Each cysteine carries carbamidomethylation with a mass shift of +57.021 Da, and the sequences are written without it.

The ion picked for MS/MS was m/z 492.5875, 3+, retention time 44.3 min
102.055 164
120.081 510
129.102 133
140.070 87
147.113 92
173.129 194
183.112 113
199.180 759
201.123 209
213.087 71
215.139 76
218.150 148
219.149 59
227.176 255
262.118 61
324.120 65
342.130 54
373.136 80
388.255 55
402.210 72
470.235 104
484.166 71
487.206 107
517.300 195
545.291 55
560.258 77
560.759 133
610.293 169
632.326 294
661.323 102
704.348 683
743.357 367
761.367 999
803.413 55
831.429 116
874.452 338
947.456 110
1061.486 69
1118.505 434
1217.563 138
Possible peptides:
  ETELSIVPHHDAK [99%]
Precursor mass error: -0.6 ppm; Explained intensity: 25%; Bonds covered: 6 of 12; Protein's organism: Drosophila melanogaster
Fragment ions: {"102.055": "a1", "129.102": "y1-18", "147.113": "y1", "201.123": "y2-17", "213.087": "b2-18", "218.150": "y2", "342.130": "b3-18", "402.210": "y7^2", "470.235": "y4", "487.206": "int. PHHD", "560.258": "b5", "704.348": "y6", "803.413": "y7"}
Another precursor seems to contribute: GGFVGDDGLKDNER, charge 3, m/z 493.57; its peaks: b3 262.118, y5 661.323, y7 831.429, b11 1061.486, y10 1118.505

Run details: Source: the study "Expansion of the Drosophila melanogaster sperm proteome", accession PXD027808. organism=Drosophila melanogaster. Recorded for this sample: strain: w1118; material: sperm from seminal vesicles; time: 7 days old; medium: cornmeal medium. Protease for the digest: trypsin. Recorded on Q Exactive.